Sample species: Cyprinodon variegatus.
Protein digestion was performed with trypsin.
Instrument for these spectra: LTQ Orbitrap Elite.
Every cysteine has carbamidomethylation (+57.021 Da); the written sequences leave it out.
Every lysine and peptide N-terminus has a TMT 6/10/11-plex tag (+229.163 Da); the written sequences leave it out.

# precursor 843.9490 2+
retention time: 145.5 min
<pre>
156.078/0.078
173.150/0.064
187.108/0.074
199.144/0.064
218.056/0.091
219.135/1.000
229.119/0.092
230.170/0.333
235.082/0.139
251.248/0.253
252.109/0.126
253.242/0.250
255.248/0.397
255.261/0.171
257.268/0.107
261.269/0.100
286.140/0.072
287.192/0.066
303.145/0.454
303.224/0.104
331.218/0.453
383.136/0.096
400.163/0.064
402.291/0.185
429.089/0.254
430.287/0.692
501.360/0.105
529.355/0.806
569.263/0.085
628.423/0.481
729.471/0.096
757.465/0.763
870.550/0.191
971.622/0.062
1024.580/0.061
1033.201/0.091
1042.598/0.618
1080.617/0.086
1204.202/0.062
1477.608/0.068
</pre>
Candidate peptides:
#1 TVVVELGDVENHF (99%)
PTMs: only the fixed ones; Error: +0.4 ppm; Precursor neutral mass: 1685.883 Da
Fragment assignments: 199.14 -> internal-VV, 229.12 -> internal-VE, 230.17 -> intact tag, 252.11 -> internal-NH, 286.14 -> internal-LGD, 303.15 -> y2, 303.22 -> a1, 331.22 -> b1, 400.16 -> y3-NH3, 402.29 -> a2, 430.29 -> b2, 501.36 -> a3, 529.36 -> b3, 628.42 -> b4, 729.47 -> a5, 757.47 -> b5, 870.55 -> b6, 1024.58 -> b8-H2O, 1042.60 -> b8